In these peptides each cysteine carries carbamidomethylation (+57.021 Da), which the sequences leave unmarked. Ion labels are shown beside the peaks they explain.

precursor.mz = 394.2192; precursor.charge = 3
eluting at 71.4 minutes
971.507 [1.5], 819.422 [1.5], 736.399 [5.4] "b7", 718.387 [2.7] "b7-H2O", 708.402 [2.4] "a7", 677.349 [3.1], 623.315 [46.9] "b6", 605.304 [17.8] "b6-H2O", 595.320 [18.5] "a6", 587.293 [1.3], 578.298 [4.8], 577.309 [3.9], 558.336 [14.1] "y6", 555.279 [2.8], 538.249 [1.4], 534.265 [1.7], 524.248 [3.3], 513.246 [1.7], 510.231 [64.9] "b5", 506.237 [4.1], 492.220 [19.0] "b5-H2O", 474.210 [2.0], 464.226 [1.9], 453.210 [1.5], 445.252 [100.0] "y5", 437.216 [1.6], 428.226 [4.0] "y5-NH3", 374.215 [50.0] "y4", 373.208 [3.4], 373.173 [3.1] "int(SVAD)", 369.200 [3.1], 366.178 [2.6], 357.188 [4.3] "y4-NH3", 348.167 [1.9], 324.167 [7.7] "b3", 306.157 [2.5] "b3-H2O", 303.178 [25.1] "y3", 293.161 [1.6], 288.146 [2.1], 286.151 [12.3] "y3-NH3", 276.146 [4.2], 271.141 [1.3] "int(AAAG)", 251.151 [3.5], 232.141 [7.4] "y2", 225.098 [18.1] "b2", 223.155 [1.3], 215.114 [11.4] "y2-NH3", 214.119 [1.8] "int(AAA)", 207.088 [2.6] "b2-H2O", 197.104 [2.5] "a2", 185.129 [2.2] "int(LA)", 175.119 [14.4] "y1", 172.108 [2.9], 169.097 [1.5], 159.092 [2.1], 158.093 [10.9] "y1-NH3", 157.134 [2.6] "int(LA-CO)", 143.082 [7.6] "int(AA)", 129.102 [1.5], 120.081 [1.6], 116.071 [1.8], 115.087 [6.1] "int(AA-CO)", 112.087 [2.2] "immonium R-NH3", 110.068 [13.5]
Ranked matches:
#1 HSVADLLAAAGR (99%)
PTMs: none
Chemical formula: C50H85N17O16
Theoretical neutral mass: 1179.6360 Da
Error: -0.2 ppm
Share of listed intensity explained: 85%
Bond coverage: 9 of 11
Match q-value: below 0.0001
Protein: Carboxylic ester hydrolase (g.39966, A0A1B6F8S3)
Position in protein: 278-289
Neutral mass: 1179.636 Da
Order taken from the database: H1-S2, A4-D5
Apparently also in the isolation window: HLDFLWGHR (3+, m/z 394.20): b2 251.151, b3 366.178, y3 369.200, b4 513.246, y4 555.279

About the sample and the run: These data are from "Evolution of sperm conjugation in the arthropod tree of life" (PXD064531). Digested with trypsin. Instrument | Orbitrap Fusion Lumos.